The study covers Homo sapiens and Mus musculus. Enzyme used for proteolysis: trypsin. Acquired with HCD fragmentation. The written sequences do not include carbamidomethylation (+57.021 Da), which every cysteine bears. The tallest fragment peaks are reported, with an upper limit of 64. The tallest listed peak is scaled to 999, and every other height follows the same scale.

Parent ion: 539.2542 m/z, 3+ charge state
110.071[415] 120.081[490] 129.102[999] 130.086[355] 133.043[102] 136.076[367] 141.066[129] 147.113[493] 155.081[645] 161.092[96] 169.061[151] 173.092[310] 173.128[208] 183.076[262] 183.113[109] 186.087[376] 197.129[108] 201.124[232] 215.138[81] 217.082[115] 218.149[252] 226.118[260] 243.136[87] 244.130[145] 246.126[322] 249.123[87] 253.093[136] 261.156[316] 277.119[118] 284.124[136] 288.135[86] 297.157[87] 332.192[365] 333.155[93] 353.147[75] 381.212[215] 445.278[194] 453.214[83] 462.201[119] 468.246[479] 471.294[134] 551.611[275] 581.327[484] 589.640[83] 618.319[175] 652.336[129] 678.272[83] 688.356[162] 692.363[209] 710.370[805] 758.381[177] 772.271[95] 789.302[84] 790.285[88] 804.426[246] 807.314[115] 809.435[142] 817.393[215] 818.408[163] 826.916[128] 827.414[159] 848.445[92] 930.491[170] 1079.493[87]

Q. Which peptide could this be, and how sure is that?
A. ANFETDEVELSYAK
Conf.: confident

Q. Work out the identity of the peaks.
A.
| m/z | ion |
|---|---|
| 129.102 | y_1-H2O |
| 710.370 | y_6 |
| 147.113 | y_1 |
| 120.081 | immonium F |
| 581.327 | y_5 |
| 468.246 | y_4 |
| 186.087 | b_2 |
| 136.076 | immonium Y |
| 130.086 | y_1-NH3 |
| 218.149 | y_2 |
| 201.124 | y_2-NH3 |
| 381.212 | y_3 |
| 692.363 | y_6-H2O |
| 169.061 | b_2-NH3 |
| 809.435 | y_7 |
| 462.201 | b_4 |
| 807.314 | b_7 |
| 333.155 | b_3 |
| 790.285 | b_7-NH3 |
| 789.302 | b_7-H2O |
| 678.272 | b_6 |

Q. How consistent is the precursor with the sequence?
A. That is an error of -0.3 ppm, since the calculated m/z is 539.2544.